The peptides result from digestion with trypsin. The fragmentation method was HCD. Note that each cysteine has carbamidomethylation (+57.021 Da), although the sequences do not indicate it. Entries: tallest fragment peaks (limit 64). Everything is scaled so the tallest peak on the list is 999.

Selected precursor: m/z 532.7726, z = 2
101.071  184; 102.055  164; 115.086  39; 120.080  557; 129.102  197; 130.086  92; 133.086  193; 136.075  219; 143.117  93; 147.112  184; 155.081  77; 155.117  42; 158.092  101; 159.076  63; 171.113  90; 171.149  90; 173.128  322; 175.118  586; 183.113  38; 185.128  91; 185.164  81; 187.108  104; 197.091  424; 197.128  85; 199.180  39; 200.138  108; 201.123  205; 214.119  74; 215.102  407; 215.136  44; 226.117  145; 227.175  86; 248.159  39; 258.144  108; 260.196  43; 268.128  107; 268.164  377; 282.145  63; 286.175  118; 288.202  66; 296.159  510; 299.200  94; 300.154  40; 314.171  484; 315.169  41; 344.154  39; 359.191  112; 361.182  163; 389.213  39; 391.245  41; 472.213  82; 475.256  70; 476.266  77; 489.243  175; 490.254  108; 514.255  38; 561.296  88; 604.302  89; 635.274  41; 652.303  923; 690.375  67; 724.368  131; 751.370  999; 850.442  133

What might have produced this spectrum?
[Acetyl]-ATVVYQGER - 99%

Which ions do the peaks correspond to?
751.370 is y6, 652.303 is y5, 175.118 is y1, 296.159 is b3-H2O, 314.171 is b3, 197.091 is b2-H2O, 215.102 is b2, 173.128 is internal-TV-CO, 136.075 is immonium Y, 201.123 is internal-TV, 101.071 is immonium Q, 489.243 is y4, 102.055 is immonium E, 361.182 is y3, 850.442 is y7, 286.175 is a3, 187.108 is a2, 158.092 is y1-NH3, 472.213 is y4-NH3, 635.274 is y5-NH3, 344.154 is y3-NH3, 183.113 is internal-TV-H2O

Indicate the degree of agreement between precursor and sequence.
Taking 532.7722 as the calculated m/z, the error equals +0.8 ppm.

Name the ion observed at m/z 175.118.
The ion y1 accounts for m/z 175.118: the last residue (R), charge 1+.

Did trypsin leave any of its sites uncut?
No.